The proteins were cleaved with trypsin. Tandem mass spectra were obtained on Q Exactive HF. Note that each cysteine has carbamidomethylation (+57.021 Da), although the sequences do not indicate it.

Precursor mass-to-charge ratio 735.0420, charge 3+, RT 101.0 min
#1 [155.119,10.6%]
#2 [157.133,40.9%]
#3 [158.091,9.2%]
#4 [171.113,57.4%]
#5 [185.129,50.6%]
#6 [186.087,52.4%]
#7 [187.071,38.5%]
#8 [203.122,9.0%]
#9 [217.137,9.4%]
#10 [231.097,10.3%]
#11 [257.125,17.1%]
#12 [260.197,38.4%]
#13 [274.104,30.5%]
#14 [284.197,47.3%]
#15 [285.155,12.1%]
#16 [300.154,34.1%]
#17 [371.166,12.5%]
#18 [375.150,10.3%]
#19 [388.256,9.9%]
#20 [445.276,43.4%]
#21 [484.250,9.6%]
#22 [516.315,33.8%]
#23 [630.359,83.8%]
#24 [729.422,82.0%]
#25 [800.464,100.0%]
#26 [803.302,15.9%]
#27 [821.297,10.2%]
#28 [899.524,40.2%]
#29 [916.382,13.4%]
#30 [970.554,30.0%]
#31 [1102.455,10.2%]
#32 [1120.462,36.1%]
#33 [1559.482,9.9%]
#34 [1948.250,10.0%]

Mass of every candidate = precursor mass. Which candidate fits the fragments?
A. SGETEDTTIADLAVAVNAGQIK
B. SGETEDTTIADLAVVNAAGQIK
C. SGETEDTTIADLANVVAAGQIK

SGETEDTTIADLAVAVNAGQIK, choice A.

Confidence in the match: 99%
Assignments:
  800.464 y8
  630.359 y6
  729.422 y7
  171.113 int AV
  186.087 int NA
  185.129 int IA
  284.197 int LAV
  445.276 y4
  157.133 int IA-CO
  899.524 y9
  187.071 int GE
  260.197 y2
  1120.462 b11
  300.154 int IAD
  516.315 y5
  274.104 b3
  970.554 y10
  257.125 int AGQ
  803.302 b8-H2O
  916.382 b9-H2O
  371.166 int NAGQ
  285.155 int AVN
  375.150 b4
  231.097 int ET
  1102.455 b11-H2O
  388.256 y3
  158.091 int NA-CO